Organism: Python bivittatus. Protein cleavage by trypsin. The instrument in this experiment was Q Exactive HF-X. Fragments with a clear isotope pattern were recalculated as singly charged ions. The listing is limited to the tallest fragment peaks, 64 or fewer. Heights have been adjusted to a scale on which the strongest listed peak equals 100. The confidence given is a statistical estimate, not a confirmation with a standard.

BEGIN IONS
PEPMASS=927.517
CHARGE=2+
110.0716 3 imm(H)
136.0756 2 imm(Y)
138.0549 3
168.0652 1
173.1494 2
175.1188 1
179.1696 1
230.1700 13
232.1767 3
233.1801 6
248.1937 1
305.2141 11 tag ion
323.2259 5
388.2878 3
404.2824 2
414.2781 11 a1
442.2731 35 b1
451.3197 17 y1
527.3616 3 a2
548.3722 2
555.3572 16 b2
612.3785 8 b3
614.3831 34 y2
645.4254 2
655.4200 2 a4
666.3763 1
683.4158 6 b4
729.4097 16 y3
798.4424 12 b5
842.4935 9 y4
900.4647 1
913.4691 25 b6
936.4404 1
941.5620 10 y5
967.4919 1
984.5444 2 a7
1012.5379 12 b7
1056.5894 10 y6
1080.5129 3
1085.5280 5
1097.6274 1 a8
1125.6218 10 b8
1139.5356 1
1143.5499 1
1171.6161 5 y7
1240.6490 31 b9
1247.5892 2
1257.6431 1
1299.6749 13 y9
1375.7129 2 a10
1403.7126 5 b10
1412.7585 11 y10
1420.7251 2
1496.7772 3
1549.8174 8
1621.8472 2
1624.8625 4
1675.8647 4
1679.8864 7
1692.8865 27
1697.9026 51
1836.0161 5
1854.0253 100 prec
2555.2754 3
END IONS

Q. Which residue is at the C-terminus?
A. Lysine, i.e. K.

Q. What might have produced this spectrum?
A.
* (tmtpro)-HLGADDVIDYK(tmtpro) (prob. 99%)

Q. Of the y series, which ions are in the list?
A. y1, y2, y3, y4, y5, y6, y7, y9 and y10.